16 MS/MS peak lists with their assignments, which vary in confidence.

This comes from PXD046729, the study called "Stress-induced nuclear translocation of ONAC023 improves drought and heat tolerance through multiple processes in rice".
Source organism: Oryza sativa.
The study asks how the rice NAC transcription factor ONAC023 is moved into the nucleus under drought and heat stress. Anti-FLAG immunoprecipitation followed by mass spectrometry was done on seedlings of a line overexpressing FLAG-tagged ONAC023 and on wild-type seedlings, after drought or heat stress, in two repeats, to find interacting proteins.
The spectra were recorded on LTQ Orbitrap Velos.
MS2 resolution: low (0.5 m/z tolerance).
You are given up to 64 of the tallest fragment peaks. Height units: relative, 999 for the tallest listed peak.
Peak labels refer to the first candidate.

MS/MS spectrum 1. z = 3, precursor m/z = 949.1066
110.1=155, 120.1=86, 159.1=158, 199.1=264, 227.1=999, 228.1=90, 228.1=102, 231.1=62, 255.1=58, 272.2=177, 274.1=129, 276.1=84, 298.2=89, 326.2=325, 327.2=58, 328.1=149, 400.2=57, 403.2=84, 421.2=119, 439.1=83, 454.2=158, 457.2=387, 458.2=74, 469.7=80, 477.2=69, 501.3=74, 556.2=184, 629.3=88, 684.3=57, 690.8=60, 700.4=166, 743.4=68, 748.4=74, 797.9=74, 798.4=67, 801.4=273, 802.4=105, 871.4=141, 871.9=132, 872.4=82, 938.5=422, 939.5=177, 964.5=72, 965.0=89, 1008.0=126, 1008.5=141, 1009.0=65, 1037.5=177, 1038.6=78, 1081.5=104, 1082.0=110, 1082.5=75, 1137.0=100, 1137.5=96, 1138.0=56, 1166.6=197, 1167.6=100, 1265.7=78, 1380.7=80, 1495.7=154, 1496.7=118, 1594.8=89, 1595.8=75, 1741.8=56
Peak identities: no assignments
Peptide: unidentified

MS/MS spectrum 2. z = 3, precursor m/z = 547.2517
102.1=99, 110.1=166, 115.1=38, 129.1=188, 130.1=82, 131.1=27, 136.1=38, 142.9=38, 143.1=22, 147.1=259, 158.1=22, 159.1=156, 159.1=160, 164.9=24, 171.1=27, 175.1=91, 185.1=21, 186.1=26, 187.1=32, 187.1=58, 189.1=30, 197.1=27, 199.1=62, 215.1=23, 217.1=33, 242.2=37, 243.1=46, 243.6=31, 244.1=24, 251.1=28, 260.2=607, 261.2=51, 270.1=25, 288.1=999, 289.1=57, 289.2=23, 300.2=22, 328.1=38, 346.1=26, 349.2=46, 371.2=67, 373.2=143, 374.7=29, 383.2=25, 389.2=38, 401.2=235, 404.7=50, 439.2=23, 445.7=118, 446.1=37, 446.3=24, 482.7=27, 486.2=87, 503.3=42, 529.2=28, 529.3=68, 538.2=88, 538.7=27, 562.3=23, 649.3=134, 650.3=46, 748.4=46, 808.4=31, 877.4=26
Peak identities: y1 147.1, y2 260.2, y3 373.2, y4 486.2, y5 649.3, y1-H2O 129.1, immonium Y 136.1, y5 13C 650.3
Peptide: NT[+79.9663]GKVES[+79.9663]DYLIIK [moderate, 80%]; NTGKVES[+79.9663]DY[+79.9663]LIIK [very low, 10%]; NT[+79.9663]GKVESDY[+79.9663]LIIK [very low, 5%]
The doubt is over which residue is modified.

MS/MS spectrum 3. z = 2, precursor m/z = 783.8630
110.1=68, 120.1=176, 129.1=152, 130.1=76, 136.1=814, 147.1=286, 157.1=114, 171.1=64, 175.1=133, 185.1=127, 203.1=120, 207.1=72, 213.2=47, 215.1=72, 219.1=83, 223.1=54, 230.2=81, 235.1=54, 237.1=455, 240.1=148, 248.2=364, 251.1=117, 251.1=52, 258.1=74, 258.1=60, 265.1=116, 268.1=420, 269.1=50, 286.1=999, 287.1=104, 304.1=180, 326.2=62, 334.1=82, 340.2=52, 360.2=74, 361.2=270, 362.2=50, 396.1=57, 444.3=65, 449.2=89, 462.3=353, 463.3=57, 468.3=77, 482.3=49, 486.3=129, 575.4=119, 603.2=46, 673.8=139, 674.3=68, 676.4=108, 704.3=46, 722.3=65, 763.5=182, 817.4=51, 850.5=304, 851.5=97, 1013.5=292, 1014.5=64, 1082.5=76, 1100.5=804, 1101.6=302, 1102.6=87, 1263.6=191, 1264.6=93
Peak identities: no assignments
Peptide: no confident match

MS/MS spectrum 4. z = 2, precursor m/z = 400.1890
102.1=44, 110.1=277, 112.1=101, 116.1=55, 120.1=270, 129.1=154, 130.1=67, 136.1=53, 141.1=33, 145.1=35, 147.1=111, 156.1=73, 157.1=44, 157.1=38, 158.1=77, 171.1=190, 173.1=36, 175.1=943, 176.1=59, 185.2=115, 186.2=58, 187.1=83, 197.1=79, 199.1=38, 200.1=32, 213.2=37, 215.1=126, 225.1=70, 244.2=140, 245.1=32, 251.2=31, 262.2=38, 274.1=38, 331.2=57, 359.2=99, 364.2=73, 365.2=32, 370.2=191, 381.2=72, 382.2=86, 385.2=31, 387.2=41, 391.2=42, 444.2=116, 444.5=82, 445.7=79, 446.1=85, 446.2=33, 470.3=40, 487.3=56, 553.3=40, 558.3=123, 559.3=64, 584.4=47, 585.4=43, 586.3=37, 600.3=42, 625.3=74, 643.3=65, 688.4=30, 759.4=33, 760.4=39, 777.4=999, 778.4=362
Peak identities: no assignments
Peptide: no reliable match

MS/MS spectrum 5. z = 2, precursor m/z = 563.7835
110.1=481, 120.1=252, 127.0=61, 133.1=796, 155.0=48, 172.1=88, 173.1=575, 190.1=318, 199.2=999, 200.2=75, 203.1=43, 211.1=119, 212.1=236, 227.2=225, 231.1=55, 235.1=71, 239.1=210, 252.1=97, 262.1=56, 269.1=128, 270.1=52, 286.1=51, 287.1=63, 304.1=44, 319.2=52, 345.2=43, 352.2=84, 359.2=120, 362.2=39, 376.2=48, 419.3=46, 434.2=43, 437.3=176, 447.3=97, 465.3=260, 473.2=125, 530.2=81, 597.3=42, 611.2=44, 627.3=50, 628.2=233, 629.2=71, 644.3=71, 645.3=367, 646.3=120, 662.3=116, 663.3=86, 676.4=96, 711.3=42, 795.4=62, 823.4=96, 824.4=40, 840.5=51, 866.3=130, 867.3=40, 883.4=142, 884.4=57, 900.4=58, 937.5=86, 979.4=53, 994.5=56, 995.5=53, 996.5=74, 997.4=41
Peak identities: no assignments
Peptide: none found

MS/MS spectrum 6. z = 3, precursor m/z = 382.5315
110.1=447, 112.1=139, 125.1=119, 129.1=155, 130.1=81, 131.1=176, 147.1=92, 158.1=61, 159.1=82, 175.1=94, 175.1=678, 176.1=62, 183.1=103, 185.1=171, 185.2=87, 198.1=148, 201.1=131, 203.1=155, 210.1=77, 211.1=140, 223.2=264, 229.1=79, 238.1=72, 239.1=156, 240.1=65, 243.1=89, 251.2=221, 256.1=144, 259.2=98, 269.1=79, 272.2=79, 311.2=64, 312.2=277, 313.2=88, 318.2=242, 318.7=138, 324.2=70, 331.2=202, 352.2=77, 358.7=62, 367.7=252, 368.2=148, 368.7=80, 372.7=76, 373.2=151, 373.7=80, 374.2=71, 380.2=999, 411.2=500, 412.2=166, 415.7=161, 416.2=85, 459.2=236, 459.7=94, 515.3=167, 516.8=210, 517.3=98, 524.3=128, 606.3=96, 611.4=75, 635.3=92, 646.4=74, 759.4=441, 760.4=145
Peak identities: y1 175.1, y2 312.2, y3 411.2, y6^2 416.2, y1-NH3 158.1, b6-H3PO4 635.3, immonium H 110.1, y3 13C 412.2
Peptide: QLAPS[+79.9663]RVHR as its M+2 isotope [high, 95%]; Q[+0.9840]LAPS[+79.9663]RVHR as its M+1 isotope [very low, 5%]
Either deamidation, or the instrument picked a heavier isotope.
Order not shown by the fragments: Q1-A3, P4-R6

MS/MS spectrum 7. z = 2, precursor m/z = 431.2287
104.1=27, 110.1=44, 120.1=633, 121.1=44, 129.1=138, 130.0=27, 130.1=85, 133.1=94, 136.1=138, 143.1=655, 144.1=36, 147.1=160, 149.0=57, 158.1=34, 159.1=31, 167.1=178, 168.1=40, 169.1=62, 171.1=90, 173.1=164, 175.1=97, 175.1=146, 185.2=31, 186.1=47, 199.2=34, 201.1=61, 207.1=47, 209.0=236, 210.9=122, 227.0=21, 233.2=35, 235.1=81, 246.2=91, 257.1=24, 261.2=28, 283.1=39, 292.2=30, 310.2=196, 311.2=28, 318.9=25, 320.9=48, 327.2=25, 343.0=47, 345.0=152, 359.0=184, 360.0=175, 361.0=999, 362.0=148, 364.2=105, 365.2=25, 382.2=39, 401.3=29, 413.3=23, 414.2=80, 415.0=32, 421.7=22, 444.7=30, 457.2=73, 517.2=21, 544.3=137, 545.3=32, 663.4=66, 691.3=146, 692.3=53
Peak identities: y1 147.1, y3 361.0, y1-H2O 129.1, y4-H2O 414.2, b4-H3PO4 401.3, immonium F 120.1, y3 13C 362.0
Peptide: S[+79.9663]FIATLK as its M+2 isotope [high, 95%]
Order not shown by the fragments: S1-A4, T5-L6

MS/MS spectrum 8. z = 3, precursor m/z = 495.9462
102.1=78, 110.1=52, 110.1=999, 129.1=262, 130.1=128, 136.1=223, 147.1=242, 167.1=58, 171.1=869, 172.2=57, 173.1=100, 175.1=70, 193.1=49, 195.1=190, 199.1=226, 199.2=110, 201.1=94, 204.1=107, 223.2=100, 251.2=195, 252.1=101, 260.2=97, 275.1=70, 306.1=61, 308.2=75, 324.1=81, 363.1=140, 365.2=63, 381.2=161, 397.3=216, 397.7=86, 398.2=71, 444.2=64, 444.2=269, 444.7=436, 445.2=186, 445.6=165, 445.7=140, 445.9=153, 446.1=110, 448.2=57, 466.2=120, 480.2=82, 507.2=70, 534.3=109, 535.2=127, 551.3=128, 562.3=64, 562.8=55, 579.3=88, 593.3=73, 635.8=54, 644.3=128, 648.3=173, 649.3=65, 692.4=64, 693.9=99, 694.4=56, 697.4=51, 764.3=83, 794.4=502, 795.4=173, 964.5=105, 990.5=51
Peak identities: y1 147.1, y2 260.2, y3 397.3, y3^2 199.1, b1 171.1, b6^2 363.1, y1-H2O 129.1, y5-H3PO4 593.3, b5-NH3 579.3, y4-H3PO4 or b4-NH3 480.2, immonium H 110.1
Peptide: [+42.0106]-KRGIVQALT[+79.9663]HLK [very high, 99%]
Order not shown by the fragments: R2-Q6, A7-T9

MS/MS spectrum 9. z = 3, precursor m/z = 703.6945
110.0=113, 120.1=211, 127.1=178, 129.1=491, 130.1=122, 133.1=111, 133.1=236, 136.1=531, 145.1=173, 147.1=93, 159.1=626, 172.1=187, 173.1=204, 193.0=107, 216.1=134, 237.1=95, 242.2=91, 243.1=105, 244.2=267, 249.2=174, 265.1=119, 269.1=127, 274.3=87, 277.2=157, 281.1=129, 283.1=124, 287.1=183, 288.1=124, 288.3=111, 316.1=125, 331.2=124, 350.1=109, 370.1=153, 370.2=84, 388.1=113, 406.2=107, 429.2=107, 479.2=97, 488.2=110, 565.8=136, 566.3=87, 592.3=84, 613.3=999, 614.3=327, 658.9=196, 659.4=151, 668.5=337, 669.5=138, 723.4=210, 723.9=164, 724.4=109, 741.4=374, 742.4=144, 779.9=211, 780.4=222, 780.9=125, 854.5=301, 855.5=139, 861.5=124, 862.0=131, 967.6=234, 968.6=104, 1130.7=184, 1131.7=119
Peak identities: no assignments
Peptide: unknown

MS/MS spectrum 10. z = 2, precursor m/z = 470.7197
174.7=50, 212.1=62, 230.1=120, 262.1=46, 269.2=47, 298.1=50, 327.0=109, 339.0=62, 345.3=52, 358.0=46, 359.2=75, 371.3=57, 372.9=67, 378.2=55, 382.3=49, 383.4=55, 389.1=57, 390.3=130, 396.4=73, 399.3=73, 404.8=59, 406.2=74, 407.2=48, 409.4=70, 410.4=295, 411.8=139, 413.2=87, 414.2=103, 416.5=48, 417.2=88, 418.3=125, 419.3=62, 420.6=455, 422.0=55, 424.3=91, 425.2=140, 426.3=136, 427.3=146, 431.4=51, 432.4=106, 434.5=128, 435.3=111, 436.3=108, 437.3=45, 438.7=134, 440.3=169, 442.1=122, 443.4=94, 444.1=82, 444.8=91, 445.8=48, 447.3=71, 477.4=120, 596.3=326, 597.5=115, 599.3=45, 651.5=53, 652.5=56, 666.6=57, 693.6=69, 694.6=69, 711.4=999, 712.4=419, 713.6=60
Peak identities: y3 427.3, y6 711.4, b4 442.1, b4-H2O 424.3, b6-H3PO4 596.3, y6 13C 712.4
Peptide: LDNVAT[+79.9663]AR as its M+1 isotope [high, 95%]
Order not shown by the fragments: L1-D2, N3-V4, T6-R8

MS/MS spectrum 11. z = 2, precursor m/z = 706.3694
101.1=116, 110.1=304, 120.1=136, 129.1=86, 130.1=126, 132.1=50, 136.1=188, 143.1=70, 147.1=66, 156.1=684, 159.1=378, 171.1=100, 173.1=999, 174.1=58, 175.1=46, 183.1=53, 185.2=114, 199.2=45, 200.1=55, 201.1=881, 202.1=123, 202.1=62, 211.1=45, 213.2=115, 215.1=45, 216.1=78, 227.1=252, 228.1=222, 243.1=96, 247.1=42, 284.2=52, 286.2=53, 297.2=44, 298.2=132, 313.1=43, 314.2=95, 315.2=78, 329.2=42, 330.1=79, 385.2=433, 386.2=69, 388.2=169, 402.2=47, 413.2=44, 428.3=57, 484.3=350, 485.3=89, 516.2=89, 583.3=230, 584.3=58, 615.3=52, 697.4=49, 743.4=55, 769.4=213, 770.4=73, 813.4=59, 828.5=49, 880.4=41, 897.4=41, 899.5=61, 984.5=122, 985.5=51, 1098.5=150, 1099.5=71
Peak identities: no assignments
Peptide: no peptide assigned

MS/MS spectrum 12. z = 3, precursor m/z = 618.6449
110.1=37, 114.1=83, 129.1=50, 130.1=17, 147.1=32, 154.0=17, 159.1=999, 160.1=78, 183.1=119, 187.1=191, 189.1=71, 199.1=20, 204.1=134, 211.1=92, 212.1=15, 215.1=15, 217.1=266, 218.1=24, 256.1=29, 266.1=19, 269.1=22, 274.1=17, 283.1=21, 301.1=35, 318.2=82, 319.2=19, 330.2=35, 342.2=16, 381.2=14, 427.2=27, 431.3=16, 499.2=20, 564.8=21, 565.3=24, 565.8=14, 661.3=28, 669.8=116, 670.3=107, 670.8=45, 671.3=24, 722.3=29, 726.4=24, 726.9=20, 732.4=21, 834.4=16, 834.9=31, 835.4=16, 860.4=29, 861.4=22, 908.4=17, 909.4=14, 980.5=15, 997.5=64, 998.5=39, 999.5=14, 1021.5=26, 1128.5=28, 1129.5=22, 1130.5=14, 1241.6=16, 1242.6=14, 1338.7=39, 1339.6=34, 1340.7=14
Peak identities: no assignments
Peptide: not identified

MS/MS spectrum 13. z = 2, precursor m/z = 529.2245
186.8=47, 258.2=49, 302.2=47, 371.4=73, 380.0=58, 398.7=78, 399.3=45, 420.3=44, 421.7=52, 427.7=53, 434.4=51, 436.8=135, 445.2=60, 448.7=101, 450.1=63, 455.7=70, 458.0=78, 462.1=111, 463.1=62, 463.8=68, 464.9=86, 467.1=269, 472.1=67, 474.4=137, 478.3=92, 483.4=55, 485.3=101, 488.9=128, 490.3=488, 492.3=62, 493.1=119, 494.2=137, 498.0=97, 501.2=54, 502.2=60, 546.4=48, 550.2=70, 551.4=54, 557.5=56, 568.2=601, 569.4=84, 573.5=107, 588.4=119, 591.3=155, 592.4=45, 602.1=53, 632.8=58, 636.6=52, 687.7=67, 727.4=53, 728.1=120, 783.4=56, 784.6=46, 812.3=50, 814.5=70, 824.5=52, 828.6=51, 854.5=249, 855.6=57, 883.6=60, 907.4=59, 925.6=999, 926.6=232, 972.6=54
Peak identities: y6 854.5, y7 925.6, y3-NH3 420.3, y7-H2O 907.4, y6 13C 855.6, y7 13C 926.6
Peptide: MAS[+79.9663]HLDFR as its M+1 isotope [very high, 98%]
Order not shown by the fragments: S3-R8

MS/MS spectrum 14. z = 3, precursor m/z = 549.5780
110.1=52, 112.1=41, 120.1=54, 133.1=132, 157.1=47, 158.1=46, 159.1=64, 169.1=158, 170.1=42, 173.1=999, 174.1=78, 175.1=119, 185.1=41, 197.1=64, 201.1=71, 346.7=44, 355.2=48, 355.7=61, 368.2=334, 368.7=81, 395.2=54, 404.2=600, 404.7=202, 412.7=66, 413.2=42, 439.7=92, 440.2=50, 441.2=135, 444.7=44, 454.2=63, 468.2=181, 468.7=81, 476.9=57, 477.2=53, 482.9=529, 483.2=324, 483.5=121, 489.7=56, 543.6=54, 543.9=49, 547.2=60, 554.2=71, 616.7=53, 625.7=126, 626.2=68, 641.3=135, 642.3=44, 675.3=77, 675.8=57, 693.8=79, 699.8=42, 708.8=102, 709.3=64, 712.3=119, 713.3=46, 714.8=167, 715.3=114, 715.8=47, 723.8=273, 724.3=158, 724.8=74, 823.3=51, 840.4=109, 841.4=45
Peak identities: no assignments
Peptide: no reliable match

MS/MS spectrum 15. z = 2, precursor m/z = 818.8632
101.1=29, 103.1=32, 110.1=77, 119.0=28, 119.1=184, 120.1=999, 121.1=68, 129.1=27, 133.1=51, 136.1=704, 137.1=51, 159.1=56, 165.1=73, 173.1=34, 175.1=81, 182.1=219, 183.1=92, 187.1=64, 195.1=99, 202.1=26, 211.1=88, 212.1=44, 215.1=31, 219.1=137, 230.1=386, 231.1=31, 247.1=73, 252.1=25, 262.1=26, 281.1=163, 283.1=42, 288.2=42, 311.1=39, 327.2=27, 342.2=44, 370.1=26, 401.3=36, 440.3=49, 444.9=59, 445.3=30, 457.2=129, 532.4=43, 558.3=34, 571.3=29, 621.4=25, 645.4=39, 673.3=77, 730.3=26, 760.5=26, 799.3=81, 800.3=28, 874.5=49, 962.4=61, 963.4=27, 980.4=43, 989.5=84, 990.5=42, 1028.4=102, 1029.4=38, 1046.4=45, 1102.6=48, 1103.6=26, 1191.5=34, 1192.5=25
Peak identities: no assignments
Peptide: unassigned

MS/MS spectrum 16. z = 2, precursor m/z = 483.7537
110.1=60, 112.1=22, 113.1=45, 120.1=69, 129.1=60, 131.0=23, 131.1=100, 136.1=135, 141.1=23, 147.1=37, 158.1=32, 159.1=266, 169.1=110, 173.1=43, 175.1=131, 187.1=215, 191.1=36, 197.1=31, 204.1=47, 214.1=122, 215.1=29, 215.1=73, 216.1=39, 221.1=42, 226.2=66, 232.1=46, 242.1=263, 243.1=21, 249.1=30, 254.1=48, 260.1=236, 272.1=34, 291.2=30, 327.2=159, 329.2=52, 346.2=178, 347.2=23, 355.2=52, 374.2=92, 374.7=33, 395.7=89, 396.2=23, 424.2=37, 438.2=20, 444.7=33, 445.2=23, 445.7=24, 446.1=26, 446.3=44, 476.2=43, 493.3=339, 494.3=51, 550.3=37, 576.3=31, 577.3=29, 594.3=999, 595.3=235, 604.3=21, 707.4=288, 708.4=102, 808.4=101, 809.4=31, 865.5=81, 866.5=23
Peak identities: y3 396.2, y4 493.3, y5 594.3, y6 707.4, y7 808.4, y5-H2O 576.3, a1 129.1, y4 13C 494.3, y5 13C 595.3, y6 13C 708.4, y7 13C 809.4
Peptide: RTLTPLS[+79.9663]P as its M+2 isotope [high, 90%]
Order not shown by the fragments: L6-P8